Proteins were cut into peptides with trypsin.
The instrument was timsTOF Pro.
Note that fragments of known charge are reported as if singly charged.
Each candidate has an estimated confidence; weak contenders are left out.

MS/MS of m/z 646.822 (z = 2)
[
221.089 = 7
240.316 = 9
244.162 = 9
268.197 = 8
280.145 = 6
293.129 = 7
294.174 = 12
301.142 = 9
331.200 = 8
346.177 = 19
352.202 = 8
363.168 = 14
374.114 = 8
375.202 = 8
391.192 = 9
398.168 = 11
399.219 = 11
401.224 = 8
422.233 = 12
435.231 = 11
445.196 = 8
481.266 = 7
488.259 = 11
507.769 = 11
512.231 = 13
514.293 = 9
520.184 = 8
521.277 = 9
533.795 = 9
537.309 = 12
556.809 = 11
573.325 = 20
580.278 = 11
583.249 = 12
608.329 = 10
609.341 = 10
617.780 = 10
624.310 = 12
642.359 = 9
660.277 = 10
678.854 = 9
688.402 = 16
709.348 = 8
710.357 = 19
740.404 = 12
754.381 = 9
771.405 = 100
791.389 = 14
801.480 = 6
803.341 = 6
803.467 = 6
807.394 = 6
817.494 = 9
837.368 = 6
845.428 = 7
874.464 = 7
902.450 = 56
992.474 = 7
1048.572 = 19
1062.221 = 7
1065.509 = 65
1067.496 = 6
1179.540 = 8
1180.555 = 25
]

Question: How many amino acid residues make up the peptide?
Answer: Residue count: 10.

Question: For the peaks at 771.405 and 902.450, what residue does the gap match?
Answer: The match is methionine (M): gap 131.045, residue mass 131.040.

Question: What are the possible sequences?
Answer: INYMYAQYVK
Conf.: 99%
Could also be: none

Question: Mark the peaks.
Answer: y4 at 537.309; y5 +A at 608.329; y6 +Y at 771.405; y7 +M at 902.450; y8 +Y at 1065.509; y9 +N at 1179.540; b3 +INY at 391.192; y6-NH3 at 754.381; int. YAQ at 363.168

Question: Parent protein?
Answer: cGMP-specific 3',5'-cyclic phosphodiesterase (PDE5A, O76074), residues 407 to 416.

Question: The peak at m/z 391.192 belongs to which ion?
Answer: The m/z 391.192 peak is b3, meaning the first 3 residues (INY), charge 1+.